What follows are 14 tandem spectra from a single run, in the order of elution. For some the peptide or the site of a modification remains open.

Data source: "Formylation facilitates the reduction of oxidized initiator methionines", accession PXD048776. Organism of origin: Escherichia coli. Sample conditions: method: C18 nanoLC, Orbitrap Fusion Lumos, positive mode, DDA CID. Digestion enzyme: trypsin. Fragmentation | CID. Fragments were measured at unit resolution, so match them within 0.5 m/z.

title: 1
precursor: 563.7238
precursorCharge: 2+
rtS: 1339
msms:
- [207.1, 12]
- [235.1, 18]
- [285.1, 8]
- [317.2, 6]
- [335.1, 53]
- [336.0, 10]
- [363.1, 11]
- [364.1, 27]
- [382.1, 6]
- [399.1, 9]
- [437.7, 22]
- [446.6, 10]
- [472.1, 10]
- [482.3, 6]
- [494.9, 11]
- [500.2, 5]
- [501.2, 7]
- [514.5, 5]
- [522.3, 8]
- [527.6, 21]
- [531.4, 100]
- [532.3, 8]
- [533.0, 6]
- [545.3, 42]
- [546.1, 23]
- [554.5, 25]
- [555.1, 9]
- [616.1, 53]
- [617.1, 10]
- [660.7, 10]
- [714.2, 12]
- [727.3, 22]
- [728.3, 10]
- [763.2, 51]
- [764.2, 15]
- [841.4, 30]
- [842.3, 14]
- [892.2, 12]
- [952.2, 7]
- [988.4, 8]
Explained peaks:
235.1,b2
364.1,b3
382.1,y6++
437.7,y7-H2O++
446.6,y7++
472.1,y3
482.3,y8++
554.5,precursor-H2O++
616.1,y5
617.1,y5 isotope
763.2,y6
764.2,y6 isotope
892.2,y7
952.2,b8
Top hit: M[Dioxidation]AEFGSC[Carbamidomethyl]HR (90%)
Calculated mass: 1125.4332 Da | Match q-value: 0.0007 | Source protein: Threonine--tRNA ligase (thrS, Q8XE27) | Order not fixed by the main ion series: G5-S6, C7-H8

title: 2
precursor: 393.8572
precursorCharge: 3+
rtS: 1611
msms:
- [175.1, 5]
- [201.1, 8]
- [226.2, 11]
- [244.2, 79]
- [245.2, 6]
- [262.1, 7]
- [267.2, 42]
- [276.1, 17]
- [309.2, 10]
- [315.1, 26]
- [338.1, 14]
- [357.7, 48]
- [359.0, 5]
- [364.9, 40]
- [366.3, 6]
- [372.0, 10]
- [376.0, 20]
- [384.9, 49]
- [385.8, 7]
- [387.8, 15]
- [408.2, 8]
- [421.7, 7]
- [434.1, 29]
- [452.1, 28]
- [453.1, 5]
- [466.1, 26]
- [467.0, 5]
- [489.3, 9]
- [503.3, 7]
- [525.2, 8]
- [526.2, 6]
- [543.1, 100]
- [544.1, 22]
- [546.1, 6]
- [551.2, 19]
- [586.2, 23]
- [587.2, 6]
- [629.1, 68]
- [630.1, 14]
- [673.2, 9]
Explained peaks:
175.1,y1
267.2,b6-H2O++
276.1,b6++
315.1,y4++
338.1,y2
357.7,b7++
364.9,y5++
387.8,precursor-H2O+++
408.2,y6++
421.7,b8++
434.1,b5-H2O
452.1,b5
453.1,b5 isotope
466.1,y3
467.0,y3 isotope
503.3,b9++
551.2,b6
629.1,y4
630.1,y4 isotope
Top hit: HGAVSVM[Dioxidation]QYR (90%)
Calculated mass: 1178.5502 Da | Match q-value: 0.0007 | Source protein: Glutamate--tRNA ligase (gltX, Q8XBN2) | Order not fixed by the main ion series: H1-V4

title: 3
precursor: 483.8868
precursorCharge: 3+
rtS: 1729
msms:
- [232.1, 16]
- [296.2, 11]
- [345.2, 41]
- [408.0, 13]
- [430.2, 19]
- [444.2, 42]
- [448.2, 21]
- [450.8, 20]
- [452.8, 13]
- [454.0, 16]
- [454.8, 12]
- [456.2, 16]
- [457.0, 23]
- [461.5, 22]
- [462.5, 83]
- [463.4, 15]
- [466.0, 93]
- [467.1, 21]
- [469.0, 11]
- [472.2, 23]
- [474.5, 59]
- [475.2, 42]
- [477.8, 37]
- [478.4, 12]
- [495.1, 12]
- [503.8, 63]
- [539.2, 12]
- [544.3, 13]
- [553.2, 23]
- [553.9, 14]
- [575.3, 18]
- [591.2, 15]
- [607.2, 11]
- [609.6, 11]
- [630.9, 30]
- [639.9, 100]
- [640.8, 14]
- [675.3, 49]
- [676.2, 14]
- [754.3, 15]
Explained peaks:
232.1,y2
296.2,y5++
345.2,y3
430.2,b7++
444.2,y4
477.8,precursor-H2O+++
503.8,b8++
544.3,b9-H2O++
553.2,b9++
591.2,y5
609.6,b10++
Top hit: M[Dioxidation]SVHDQEM[Oxidation]VIGR (35%)

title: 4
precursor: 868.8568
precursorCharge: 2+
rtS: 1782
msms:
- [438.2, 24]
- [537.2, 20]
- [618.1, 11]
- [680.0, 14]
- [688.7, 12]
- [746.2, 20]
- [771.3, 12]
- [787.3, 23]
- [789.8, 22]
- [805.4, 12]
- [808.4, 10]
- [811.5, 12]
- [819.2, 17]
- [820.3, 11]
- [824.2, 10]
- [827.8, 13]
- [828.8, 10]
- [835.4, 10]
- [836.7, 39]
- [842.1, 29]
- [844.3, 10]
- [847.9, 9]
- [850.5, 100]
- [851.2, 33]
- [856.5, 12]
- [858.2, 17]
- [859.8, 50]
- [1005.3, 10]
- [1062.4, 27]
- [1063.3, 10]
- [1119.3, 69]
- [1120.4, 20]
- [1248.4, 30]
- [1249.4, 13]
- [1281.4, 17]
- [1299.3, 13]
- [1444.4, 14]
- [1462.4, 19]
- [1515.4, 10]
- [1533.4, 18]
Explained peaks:
438.2,y4
537.2,y5
618.1,b6
688.7,y13++
746.2,y14++
771.3,y7
789.8,y15++
824.2,y8-H2O
859.8,precursor-H2O++
1005.3,y9
1062.4,y10
1063.3,y10 isotope
1119.3,y11
1120.4,y11 isotope
1248.4,y12
1249.4,y12 isotope
1281.4,b13-H2O
1299.3,b13
1444.4,b14-H2O
1462.4,b14
1515.4,b15-H2O
1533.4,b15
Top hit: GTSDQEGGM[Dioxidation]ASM[Oxidation]VYAGK (90%)
Calculated mass: 1735.7029 Da | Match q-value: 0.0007 | Source protein: Uncharacterized protein YgeY (ygeY, P65809) | Order not fixed by the main ion series: G1-T2, M9-A10, S11-M12, G16-K17

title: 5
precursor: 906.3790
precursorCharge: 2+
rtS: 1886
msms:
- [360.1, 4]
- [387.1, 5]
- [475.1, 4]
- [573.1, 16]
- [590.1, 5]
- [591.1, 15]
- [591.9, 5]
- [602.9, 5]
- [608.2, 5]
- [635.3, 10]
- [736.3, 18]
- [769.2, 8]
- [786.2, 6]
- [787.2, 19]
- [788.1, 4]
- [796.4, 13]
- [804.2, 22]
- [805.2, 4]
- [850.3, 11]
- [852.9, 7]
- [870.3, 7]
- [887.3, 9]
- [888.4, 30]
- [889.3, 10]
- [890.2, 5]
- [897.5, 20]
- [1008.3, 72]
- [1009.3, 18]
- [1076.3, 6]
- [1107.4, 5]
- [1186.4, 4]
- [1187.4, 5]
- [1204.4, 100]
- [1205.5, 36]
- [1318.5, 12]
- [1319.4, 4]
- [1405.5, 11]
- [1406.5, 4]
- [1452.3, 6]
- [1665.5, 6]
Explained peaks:
360.1,y3
475.1,y4
590.1,b6-H2O
591.1,b6-NH3
591.9,b6-NH3 isotope
602.9,y11++
608.2,b6
635.3,y5
736.3,y6
786.2,b8-H2O
787.2,b8-NH3
788.1,b8-NH3 isotope
796.4,y15++
804.2,b8
805.2,b8 isotope
850.3,y7
887.3,b9-H2O
897.5,precursor-H2O++
1008.3,y9
1009.3,y9 isotope
1076.3,b11
1107.4,y10
1186.4,y11-H2O
1187.4,y11-NH3
1204.4,y11
1205.5,y11 isotope
1318.5,y12
1405.5,y13
1406.5,y13 isotope
1452.3,b14
1665.5,b16
Top hit: GM[Dioxidation]GESNPVTGNTC[Carbamidomethyl]DNVK (85%)
Calculated mass: 1810.7462 Da | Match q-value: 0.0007 | Source protein: Outer membrane protein A (ompA, P0A911) | Order not fixed by the main ion series: G1-M2, G3-E4, T9-G10, N15-V16

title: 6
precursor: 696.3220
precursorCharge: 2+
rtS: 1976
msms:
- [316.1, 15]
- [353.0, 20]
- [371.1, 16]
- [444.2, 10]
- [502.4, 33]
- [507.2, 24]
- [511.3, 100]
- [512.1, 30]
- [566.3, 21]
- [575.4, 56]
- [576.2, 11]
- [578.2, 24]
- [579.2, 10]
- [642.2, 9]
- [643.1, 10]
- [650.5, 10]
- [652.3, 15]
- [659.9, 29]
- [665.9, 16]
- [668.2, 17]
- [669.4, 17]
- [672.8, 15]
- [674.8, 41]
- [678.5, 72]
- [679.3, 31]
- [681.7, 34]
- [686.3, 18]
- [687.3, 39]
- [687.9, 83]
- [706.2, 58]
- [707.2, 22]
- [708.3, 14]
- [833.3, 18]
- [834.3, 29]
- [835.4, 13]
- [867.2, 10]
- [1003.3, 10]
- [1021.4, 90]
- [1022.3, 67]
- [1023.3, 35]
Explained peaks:
353.0,b3-H2O
371.1,b3
507.2,y4
511.3,y8++
575.4,y9++
578.2,y5
579.2,y5 isotope
668.2,b5-H2O
686.3,b5
687.3,precursor-H2O++
706.2,y6
707.2,y6 isotope
867.2,b7-H2O
1021.4,y8
1022.3,y8 isotope
Top hit: EIQPW[Dioxidation]QAGQM[Oxidation]R (90%)
Calculated mass: 1390.6299 Da | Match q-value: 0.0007 | Source protein: Trehalose-6-phosphate hydrolase (treC, P28904) | Order not fixed by the main ion series: E1-I2, P4-W5, G8-R11

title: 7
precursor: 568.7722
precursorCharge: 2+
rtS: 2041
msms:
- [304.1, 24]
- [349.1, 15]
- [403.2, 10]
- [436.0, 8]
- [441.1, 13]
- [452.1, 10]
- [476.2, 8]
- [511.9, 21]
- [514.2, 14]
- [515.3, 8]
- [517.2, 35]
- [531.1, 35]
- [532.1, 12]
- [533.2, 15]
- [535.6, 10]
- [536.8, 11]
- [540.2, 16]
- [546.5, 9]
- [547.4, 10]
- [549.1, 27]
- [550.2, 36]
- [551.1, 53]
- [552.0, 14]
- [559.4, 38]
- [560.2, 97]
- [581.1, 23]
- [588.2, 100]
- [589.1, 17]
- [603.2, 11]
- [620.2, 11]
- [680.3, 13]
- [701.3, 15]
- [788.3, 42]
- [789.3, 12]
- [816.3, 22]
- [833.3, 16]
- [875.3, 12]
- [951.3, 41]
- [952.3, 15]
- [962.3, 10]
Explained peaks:
304.1,y2
349.1,b3
403.2,y3
436.0,b4
476.2,y8++
511.9,y9++
517.2,y4
531.1,b5-H2O
549.1,b5
559.4,precursor-H2O++
588.2,y5
589.1,y5 isotope
603.2,b6-NH3
620.2,b6
701.3,y6
788.3,y7
789.3,y7 isotope
816.3,b8-NH3
833.3,b8
951.3,y8
952.3,y8 isotope
962.3,b9
Top hit: NAM[Dioxidation]SIANVER (90%)
Calculated mass: 1135.5292 Da | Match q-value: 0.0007 | Source protein: Tellurite methyltransferase (tehB, P25397) | Order not fixed by the main ion series: none

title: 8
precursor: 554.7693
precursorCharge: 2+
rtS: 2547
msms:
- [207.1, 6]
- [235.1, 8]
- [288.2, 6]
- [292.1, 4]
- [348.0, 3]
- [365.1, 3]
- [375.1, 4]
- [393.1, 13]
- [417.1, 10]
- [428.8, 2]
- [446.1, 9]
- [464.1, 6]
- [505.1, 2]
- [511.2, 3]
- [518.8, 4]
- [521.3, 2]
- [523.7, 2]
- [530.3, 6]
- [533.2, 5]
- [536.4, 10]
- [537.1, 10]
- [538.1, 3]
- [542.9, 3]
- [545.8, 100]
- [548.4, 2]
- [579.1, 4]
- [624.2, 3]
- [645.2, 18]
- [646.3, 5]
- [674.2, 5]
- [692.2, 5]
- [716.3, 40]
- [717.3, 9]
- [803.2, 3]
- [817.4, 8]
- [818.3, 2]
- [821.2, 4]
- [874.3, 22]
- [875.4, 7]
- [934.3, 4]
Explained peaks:
207.1,a2
235.1,b2
288.2,y2
292.1,b3
365.1,a4
375.1,b4-H2O
393.1,b4
417.1,y3
446.1,b5-H2O
464.1,b5
530.3,y4
545.8,precursor-H2O++
579.1,b6
645.2,y5
646.3,y5 isotope
674.2,b7-H2O
692.2,b7
716.3,y6
717.3,y6 isotope
817.4,y7
818.3,y7 isotope
821.2,b8
874.3,y8
875.4,y8 isotope
934.3,b9
Top hit: M[Dioxidation]AGTADIEIR (85%)
Calculated mass: 1107.5230 Da | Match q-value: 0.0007 | Source protein: Phosphoheptose isomerase (gmhA, P63225) | Order not fixed by the main ion series: M1-A2

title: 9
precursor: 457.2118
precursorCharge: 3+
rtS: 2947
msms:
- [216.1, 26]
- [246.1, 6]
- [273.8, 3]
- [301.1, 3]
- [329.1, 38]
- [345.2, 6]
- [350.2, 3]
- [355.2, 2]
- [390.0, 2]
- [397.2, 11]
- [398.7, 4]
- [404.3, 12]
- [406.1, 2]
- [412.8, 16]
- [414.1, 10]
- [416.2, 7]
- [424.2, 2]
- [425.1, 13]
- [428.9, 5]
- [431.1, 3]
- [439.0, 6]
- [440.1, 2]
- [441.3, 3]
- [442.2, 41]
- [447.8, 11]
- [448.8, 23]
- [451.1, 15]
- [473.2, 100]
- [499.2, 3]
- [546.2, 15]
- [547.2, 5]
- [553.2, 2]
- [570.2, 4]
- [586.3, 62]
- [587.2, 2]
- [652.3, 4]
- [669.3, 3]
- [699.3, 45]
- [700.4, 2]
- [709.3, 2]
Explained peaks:
273.8,y6++
301.1,b2
355.2,y7++
412.8,b6++
414.1,y4-H2O
428.9,y8++
441.3,b7++
546.2,y6
547.2,y6 isotope
709.3,y7
Top hit: YHVNFM[Dioxidation]GGDLGK (40%)

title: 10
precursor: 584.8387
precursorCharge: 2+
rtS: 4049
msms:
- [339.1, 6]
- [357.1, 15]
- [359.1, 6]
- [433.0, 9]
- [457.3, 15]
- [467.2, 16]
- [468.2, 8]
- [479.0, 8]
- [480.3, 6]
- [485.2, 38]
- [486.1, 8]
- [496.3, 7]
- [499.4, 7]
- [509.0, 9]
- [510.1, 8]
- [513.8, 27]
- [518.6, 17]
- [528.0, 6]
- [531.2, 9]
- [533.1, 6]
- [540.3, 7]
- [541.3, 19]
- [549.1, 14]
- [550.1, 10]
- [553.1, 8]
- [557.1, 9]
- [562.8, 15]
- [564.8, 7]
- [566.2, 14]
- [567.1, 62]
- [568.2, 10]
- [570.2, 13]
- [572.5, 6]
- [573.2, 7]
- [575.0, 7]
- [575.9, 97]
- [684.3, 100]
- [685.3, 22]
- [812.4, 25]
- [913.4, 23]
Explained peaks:
339.1,b4-H2O
357.1,b4
359.1,y3
467.2,b5-H2O
485.2,b5
486.1,b5 isotope
513.8,y9++
540.3,y10-H2O++
570.2,y5-NH3
575.9,precursor-H2O++
684.3,y6
685.3,y6 isotope
812.4,y7
913.4,y8
Top hit: AALTQPLN[Deamidated]ALR (95%)
Calculated mass: 1167.6612 Da | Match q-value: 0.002 | Source protein: Bifunctional protein PutA (putA, P09546) | Order not fixed by the main ion series: P6-N8, A9-R11

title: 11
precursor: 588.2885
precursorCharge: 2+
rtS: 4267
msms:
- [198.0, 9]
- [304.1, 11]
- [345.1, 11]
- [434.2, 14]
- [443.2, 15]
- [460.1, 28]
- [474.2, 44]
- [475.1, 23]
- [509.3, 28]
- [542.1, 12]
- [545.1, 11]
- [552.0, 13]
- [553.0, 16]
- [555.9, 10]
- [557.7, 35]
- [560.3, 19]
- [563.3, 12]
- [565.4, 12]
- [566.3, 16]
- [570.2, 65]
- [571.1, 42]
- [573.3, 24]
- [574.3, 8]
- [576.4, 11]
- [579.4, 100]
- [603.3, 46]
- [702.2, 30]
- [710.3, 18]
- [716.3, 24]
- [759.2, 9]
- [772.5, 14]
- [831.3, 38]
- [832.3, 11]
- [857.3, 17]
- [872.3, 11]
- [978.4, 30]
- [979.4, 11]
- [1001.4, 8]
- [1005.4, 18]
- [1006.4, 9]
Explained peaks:
198.0,b2
304.1,y2
345.1,b3
443.2,b4-NH3
460.1,b4
474.2,y4
573.3,b5
574.3,b5 isotope
579.4,precursor-H2O++
603.3,y5
702.2,b6
716.3,y6
759.2,b7
831.3,y7
832.3,y7 isotope
872.3,b8
978.4,y8
979.4,y8 isotope
1001.4,b9
Top hit: [Delta:H(2)C(2)]-GNFDLEGLER (80%)

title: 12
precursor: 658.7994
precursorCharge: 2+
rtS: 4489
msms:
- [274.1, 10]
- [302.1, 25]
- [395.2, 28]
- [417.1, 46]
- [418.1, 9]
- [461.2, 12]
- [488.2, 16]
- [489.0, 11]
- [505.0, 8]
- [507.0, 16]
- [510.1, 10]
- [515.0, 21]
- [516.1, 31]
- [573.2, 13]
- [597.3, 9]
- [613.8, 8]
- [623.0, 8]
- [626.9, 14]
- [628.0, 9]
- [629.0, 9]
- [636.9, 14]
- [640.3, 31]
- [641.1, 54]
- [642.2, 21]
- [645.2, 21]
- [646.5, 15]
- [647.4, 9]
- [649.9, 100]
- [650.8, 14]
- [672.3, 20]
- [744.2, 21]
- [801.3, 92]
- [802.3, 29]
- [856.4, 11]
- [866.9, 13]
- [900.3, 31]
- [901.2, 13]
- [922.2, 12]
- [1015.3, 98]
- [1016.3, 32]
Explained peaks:
274.1,a2
302.1,b2
395.2,y3
417.1,b3
418.1,b3 isotope
488.2,a4
510.1,y4
516.1,b4
573.2,b5
649.9,precursor-H2O++
744.2,y6
801.3,y7
802.3,y7 isotope
900.3,y8
901.2,y8 isotope
922.2,b8
1015.3,y9
1016.3,y9 isotope
Top hit: [Delta:H(2)C(2)]-FQDVGSFDYGR (90%)
Calculated mass: 1315.5833 Da | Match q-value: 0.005 | Source protein: Outer membrane porin C (ompC, Q8XE41) | Order not fixed by the main ion series: F1-Q2, S6-F7, Y9-R11

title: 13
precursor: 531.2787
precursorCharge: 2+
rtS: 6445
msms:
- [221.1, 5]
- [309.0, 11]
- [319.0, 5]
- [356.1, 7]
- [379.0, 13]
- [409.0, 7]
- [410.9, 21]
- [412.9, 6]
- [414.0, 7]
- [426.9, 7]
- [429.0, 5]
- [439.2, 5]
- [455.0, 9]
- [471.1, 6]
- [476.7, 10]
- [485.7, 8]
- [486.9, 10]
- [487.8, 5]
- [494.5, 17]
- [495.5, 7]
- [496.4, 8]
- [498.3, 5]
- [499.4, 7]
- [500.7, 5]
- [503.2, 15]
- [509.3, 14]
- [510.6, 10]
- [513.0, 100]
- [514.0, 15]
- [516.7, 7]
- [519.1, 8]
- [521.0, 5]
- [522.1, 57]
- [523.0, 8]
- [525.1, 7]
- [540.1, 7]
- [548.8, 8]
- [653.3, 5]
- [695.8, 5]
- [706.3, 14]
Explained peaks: no ion series assigned
Top hit: none found

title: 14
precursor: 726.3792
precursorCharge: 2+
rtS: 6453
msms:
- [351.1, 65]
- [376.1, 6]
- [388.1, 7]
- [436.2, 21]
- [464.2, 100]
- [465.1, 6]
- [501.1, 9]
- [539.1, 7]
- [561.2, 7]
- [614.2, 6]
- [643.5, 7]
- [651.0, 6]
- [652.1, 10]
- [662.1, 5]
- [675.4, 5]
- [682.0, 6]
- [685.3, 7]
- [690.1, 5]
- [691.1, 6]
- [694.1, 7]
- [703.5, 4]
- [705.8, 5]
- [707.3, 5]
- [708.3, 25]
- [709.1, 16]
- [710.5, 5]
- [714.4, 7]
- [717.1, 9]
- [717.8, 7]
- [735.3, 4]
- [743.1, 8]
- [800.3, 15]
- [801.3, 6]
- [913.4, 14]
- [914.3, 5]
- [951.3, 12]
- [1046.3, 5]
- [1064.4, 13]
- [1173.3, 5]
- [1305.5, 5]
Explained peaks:
388.1,y3
501.1,y4
539.1,b4
614.2,y5
652.1,b5
685.3,y6
717.1,precursor-H2O++
800.3,y7
801.3,y7 isotope
913.4,y8
914.3,y8 isotope
951.3,b8
1046.3,b9-H2O
1064.4,b9
1305.5,b11
Top hit: DM[Dioxidation]M[Oxidation]LLDALIQLK (85%)
Calculated mass: 1450.7411 Da | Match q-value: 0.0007 | Source protein: Succinate dehydrogenase iron-sulfur subunit (sdhB, P07014) | Order not fixed by the main ion series: D1-L4, Q10-L11